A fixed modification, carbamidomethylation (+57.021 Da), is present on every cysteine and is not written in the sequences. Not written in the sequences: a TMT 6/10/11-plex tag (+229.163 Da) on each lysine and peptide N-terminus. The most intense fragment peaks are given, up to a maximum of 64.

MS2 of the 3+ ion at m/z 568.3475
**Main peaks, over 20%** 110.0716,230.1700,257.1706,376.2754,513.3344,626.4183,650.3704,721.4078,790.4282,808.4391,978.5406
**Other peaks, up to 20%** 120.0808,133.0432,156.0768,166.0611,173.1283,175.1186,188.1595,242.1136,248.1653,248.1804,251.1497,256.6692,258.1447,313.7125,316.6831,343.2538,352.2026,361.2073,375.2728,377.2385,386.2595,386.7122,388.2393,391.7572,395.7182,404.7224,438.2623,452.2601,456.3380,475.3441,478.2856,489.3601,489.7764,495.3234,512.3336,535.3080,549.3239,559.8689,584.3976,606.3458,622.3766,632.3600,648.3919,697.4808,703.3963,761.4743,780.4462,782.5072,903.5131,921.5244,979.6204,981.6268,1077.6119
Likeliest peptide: FTATASLGVIHK
Confidence: 99%
Mods: only the fixed ones | Elemental formula: C73[13C]8H133N17[15N]2O20 | Precursor mass error: +1.4 ppm | Matched intensity: 79% | From protein: 26S proteasome non-ATPase regulatory subunit 1 (Psmd1, Q3TXS7) | Position in protein: 402-413 | Organism: Mus musculus | Neutral mass: 1702.021 Da
Fragment ions: 110.0716 = imm. H, 120.0808 = imm. F, 230.1700 = cleaved tag, 251.1497 = int IH, 257.1706 = y2^2, 258.1447 = int SLG, 313.7125 = y3^2, 376.2754 = y1, 377.2385 = b1, 391.7572 = y5^2, 478.2856 = b2, 495.3234 = y2-H2O, 513.3344 = y2, 549.3239 = b3, 622.3766 = a4, 626.4183 = y3, 632.3600 = b4-H2O, 650.3704 = b4, 703.3963 = b5-H2O, 721.4078 = b5, 780.4462 = a6, 782.5072 = y5, 790.4282 = b6-H2O, 808.4391 = b6, 903.5131 = b7-H2O, 921.5244 = b7, 978.5406 = b8, 1077.6119 = b9

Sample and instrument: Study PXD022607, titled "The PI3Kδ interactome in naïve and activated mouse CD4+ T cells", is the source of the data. This one is from Mus musculus. Digestion was done with trypsin. Instrument and fragmentation method: Q Exactive Plus, HCD.